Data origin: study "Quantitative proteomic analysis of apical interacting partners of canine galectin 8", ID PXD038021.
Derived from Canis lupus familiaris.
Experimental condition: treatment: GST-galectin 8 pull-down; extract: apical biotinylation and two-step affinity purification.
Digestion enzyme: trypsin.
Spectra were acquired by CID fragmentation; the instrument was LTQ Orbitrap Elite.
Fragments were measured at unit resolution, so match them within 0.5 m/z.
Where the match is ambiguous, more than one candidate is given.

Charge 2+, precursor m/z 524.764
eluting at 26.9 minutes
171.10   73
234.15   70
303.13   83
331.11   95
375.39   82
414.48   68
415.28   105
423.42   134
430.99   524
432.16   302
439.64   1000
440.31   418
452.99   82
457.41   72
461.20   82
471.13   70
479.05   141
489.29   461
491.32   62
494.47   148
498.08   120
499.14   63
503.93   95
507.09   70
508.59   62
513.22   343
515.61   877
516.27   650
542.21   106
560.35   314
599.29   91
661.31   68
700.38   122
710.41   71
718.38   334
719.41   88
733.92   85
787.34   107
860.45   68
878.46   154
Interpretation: GLC[+57.0215]GTAGGLSR (confidence 0.50); GLC[+57.0215]GTAGGISR (confidence 0.50)
Leucine and isoleucine cannot be told apart here.
Observed mass: 1047.513 Da
Peak labels (best match): 375.39 y(3) +LSR, 489.29 y(5) +GG, 560.35 y(6) +A, 661.31 y(7) +T, 718.38 y(8) +G, 878.46 y(9) +C[+57.0215], 439.64 y(9) 2+, 171.10 b(2) +GL, 331.11 b(3) +C[+57.0215], 787.34 b(9), 415.28 y(4)-NH3, 700.38 y(8)-H2O, 860.45 y(9)-H2O, 542.21 b(6)-H2O, 599.29 b(7)-H2O, 303.13 a(3), 461.20 a(5), 515.61 parent-H2O 2+, 719.41 y(8) M+1